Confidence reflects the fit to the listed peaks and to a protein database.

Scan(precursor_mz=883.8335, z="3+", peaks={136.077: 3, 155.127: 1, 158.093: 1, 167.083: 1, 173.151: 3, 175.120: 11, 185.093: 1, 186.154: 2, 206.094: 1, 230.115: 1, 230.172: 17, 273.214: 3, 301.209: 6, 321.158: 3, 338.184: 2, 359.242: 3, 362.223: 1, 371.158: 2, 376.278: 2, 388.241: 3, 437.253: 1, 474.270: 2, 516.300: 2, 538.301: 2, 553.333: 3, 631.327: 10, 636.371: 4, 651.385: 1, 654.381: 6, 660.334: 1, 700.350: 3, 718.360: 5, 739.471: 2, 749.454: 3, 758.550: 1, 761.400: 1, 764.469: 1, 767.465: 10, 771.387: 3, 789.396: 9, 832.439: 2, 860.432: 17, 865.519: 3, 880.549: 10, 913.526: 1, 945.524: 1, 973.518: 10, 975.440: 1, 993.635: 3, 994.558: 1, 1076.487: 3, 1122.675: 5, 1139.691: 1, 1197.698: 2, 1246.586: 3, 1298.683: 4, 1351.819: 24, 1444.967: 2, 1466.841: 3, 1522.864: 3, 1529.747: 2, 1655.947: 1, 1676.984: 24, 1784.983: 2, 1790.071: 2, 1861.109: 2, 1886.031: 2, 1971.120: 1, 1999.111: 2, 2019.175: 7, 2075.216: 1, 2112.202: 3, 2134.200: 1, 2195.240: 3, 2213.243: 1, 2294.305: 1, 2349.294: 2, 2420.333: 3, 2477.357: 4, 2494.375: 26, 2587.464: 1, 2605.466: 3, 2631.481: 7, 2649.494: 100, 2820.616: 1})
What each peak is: y1 +R at 175.120; y2 +Y at 338.184; y3 +V at 437.253; y4 +T at 538.301; y5 +L at 651.385; y6 +L at 764.469; y7 +T at 865.519; y8 +E at 994.558; y9 +K[+229.1629] at 1351.819; y10 +D at 1466.841; y12 +PL at 1676.984; y13 +L at 1790.071; y14 +A at 1861.109; y16 +SA at 2019.175; y17 +D at 2134.200; y19 +SQ at 2349.294; b1 +[+229.1629]-A at 301.209; b2 +S at 388.241; b3 +Q at 516.300; b4 +D at 631.327; b5 +S at 718.360; b6 +A at 789.396; b7 +A at 860.432; b8 +L at 973.518; b11 +PLD at 1298.683; b12 +K[+229.1629] at 1655.947; b13 +E at 1784.983; b14 +T at 1886.031; b15 +L at 1999.111; b16 +L at 2112.202; b17 +T at 2213.243; y1-17 at 158.093; y2-17 at 321.158; b5-18 at 700.350; b6-18 at 771.387; b17-18 at 2195.240; b18-18 at 2294.305; a1 at 273.214; a6 at 761.400; a7 at 832.439; a8 at 945.524; a15 at 1971.120; precursor at 2649.494; internal SAA at 230.115; internal PLDK[+229.1629]ET at 913.526; imm Y at 136.077; cleaved tag at 230.172
Interpretation: [+229.1629]-ASQDSAALPLDK[+229.1629]ETLLTVYR, probability 99%
PTMs: a TMT 6/10/11-plex tag on the N-terminus and a TMT 6/10/11-plex tag on K12
Formula: C112[13C]8H199N27[15N]2O37
Calculated monoisotopic mass: 2648.4791 Da
Precursor error: -0.2 ppm
Share of listed intensity explained: 70%
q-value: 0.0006
Organism: Cupriavidus necator
Neutral mass: 2648.479 Da

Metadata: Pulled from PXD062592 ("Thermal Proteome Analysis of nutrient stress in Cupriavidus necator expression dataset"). Sample from Cupriavidus necator H16. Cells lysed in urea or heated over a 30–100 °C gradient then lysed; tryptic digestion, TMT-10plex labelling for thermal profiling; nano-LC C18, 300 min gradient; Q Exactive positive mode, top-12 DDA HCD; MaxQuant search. Experimental condition: strain: H16; material: cells. The protease here was trypsin. Instrument used: Q Exactive. Fragments with a clear isotope pattern were recalculated as singly charged ions.